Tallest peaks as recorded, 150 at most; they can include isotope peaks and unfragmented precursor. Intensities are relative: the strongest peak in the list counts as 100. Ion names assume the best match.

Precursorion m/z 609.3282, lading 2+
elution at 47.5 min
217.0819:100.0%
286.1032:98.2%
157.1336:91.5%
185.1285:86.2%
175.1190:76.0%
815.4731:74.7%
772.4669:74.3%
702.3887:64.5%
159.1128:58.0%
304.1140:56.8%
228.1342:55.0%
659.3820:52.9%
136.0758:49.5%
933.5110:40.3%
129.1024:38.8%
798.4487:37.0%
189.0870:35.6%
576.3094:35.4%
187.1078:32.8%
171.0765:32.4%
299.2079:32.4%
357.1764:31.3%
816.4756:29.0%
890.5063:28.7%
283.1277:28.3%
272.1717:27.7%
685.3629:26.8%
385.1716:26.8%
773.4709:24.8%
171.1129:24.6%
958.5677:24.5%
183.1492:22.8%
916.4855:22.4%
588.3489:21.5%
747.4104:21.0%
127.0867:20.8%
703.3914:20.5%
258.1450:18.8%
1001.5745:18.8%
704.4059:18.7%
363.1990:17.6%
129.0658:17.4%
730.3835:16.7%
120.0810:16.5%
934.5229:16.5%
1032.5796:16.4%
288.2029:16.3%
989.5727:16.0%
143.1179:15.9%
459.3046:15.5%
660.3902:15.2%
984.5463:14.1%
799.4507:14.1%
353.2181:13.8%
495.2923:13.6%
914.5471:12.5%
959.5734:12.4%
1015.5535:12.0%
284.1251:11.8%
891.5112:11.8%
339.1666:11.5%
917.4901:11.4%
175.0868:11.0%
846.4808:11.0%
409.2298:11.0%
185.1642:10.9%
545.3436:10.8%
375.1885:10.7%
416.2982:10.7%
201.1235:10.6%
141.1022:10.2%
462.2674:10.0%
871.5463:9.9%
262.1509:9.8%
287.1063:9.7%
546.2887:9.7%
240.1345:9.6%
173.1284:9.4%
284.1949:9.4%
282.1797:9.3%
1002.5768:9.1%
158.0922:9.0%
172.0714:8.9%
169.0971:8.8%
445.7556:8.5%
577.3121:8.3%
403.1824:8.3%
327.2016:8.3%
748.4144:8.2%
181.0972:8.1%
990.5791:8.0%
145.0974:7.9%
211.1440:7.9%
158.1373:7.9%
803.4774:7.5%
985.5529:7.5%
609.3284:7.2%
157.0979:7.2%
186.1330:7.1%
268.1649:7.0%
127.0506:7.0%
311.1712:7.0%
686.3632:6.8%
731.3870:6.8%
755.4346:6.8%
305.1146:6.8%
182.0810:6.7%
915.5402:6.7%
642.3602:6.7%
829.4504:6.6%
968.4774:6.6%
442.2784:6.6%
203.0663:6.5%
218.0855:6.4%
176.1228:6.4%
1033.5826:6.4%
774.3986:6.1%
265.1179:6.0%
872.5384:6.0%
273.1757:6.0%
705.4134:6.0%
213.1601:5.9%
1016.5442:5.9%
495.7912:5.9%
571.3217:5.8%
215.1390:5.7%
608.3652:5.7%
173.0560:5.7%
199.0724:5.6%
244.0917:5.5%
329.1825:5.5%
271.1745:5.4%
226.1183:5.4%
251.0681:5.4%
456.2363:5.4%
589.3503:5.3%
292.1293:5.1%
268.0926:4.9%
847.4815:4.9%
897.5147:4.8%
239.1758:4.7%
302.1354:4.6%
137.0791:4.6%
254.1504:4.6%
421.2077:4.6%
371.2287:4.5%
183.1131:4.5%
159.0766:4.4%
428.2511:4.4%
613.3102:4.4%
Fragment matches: 175.1190 y1 +R, 288.2029 y2 +I, 459.3046 y3 +K(carb), 588.3489 y4 +E, 702.3887 y5 +N, 815.4731 y6 +L, 914.5471 y7 +V, 1001.5745 y8 +S, 217.0819 b2 +TD, 304.1140 b3 +S, 403.1824 b4 +V, 158.0922 y1-NH3, 271.1745 y2-NH3, 442.2784 y3-NH3, 571.3217 y4-NH3, 685.3629 y5-NH3, 798.4487 y6-NH3, 897.5147 y7-NH3, 984.5463 y8-NH3, 199.0724 b2-H2O, 286.1032 b3-H2O, 385.1716 b4-H2O, 189.0870 a2, 375.1885 a4, 609.3284 precursor++, 284.1251 internal-DSV-H2O, 302.1354 internal-DSV, 327.2016 internal-VLN, 339.1666 internal-LNE-H2O, 357.1764 internal-LNE, 176.1228 y1 M+1, 218.0855 b2 M+1, 287.1063 b3-H2O M+1, 305.1146 b3 M+1, 589.3503 y4 M+1, 686.3632 y5-NH3 M+1, 703.3914 y5 M+1, 799.4507 y6-NH3 M+1, 816.4756 y6 M+1, 985.5529 y8-NH3 M+1, 1002.5768 y8 M+1
ID: TDSVLNEK(carb)IR
Probability correct: 90%
Runners-up: none
Mods: carbamylation on K8 | Monoisotopic mass: 1216.6412 Da | Bonds covered: 8 of 9 | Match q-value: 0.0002 | Protein: Uncharacterized protein (PTSG_08603, F2UK56) | Residues: 1002-1011 | Neutral mass: 1216.642 Da | Order not fixed by the main ion series: T1-D2

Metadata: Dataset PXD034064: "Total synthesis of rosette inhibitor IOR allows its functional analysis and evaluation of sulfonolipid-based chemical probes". Protein digestion was performed with trypsin.